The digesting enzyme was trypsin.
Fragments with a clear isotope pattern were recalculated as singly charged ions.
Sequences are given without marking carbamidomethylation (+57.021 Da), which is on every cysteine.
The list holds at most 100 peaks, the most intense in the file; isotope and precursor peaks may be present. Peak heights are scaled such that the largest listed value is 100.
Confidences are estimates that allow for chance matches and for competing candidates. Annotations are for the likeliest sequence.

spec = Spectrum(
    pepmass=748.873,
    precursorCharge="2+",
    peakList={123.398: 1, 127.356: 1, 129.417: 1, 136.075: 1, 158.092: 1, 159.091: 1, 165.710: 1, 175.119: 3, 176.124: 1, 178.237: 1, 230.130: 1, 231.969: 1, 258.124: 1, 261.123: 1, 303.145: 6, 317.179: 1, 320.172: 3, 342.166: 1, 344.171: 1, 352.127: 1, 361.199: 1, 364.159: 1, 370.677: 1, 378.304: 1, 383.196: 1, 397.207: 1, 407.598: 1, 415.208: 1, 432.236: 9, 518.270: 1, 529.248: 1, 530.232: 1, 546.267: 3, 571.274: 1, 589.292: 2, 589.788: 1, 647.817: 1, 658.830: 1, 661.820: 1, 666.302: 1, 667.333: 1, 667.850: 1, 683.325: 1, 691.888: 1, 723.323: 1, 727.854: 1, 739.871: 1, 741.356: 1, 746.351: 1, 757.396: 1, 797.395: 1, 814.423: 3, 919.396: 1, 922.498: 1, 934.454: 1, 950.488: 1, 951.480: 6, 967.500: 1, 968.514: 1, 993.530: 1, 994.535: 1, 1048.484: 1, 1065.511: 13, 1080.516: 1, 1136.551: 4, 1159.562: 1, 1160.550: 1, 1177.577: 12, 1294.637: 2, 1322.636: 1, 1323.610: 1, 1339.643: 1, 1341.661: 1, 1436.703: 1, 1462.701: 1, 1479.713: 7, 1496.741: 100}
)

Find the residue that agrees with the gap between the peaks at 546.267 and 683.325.
It works out to 137.058, which fits histidine (H) (residue mass 137.059).

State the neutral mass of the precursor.
The m/z less the proton mass (1.00728), all multiplied by 2, is 1495.731 Da.

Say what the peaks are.
175.119 (y_1 +R), 361.199 (y_2 +W), 432.236 (y_3 +A), 757.396 (y_6 +PLD), 814.423 (y_7 +G), 951.480 (y_8 +H), 1080.516 (y_9 +E), 1177.577 (y_10 +P), 589.292 (y_10++), 320.172 (b_2 +YR), 546.267 (b_4 +PE), 683.325 (b_5 +H), 370.677 (b_6++ +G), 950.488 (b_8 +PL), 1065.511 (b_9 +D), 1136.551 (b_10 +A), 1322.636 (b_11 +W), 661.820 (b_11++), 158.092 (y_1-NH3), 344.171 (y_2-NH3), 415.208 (y_3-NH3), 529.248 (y_4-H2O), 530.232 (y_4-NH3), 797.395 (y_7-NH3), 934.454 (y_8-NH3), 1159.562 (y_10-H2O), 1160.550 (y_10-NH3), 658.830 (y_11-NH3++), 303.145 (b_2-NH3), 666.302 (b_5-NH3), 723.323 (b_6-NH3), 1048.484 (b_9-NH3), 518.270 (a_4), 1294.637 (a_11), 739.871 (prec-H2O++), 1496.741 (prec), 364.159 (int PEH), 397.207 (int PLDA), 136.075 (imm. Y), 159.091 (imm. W), 176.124 (y_1 13C), 589.788 (y_10++ 13C)

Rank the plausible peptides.
1. YRPEHGPLDAWR	99%

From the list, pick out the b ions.
b2, b4, b5, b6, b8, b9, b10 and b11.

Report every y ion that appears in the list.
y1, y2, y3, y6, y7, y8, y9 and y10.

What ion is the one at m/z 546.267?
For m/z 546.267, the assignment is b_4: the first 4 residues (YRPE), charge 1+.

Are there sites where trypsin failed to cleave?
None.